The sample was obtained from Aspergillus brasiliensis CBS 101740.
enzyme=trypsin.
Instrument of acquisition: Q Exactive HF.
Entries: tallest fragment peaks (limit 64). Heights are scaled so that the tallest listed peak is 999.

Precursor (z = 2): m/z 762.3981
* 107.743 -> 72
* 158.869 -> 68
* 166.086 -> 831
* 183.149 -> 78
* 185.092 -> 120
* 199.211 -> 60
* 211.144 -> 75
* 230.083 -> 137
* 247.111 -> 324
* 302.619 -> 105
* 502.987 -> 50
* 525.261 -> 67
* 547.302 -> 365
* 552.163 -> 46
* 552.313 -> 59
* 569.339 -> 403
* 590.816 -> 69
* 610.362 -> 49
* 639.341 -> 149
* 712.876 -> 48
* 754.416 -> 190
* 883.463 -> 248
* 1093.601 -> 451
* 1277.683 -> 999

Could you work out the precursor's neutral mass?
The m/z less the proton mass (1.00728), all multiplied by 2, is 1522.782 Da.

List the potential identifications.
VM(ox)PSPIEGQPPSLR
Probability: 99%

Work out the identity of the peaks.
int PI-CO = 183.149 | int PS = 185.092 | int PI = 211.144 | b2 = 247.111 | y10++ = 547.302 | y5-NH3 = 552.313 | y5 = 569.339 | y11++ = 590.816 | y12++ = 639.341 | y7 = 754.416 | y8 = 883.463 | y10 = 1093.601 | y12 = 1277.683

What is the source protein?
Acetoacetate decarboxylase (ASPBRDRAFT_666359, A0A1L9U340), residues 177 to 190.